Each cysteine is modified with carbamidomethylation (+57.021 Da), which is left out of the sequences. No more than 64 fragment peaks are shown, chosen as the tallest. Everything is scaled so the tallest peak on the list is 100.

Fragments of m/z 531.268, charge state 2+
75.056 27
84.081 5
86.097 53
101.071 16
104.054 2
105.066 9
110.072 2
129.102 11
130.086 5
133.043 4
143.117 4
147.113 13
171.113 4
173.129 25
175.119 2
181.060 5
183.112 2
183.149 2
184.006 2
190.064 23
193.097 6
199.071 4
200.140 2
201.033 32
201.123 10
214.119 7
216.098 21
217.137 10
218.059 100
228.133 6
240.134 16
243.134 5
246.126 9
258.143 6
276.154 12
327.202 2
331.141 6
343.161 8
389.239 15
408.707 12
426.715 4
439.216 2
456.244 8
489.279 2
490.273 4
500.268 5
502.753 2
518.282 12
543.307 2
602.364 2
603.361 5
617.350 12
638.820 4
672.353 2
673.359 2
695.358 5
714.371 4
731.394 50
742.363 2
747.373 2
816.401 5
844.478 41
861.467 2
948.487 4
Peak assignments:
- 84.081: immonium K-NH3
- 86.097: immonium L/I
- 129.102: y1-H2O
- 130.086: y1-NH3
- 133.043: immonium C(cam)
- 147.113: y1
- 190.064: a2
- 200.140: internal IN-CO
- 214.119: internal NV
- 218.059: b2
- 228.133: internal IN
- 243.134: internal EL
- 258.143: y2-H2O
- 276.154: y2
- 327.202: internal INV
- 331.141: b3
- 343.161: internal NVE
- 389.239: y3
- 456.244: internal INVE
- 500.268: y4-H2O
- 502.753: y8 2+
- 518.282: y4
- 617.350: y5
- 714.371: y6-NH3
- 731.394: y6
- 844.478: y7
Peptide matches:
- GCINVELEK | 0.99
Calculated mass: 1060.5223 Da
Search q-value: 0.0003
Protein match: 27 kDa hemolymph protein (PSYICH_LOCUS15510, A0A9P0DDS2)
Position in protein: 234-242
Order taken from the database: none

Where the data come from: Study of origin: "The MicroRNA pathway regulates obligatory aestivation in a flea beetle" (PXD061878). Origin (species): Psylliodes chrysocephalus. Conditions of this sample: material: whole body, adult females (pool of 4). The peptides come from proteins digested with trypsin. Run on Q Exactive, fragmented with HCD.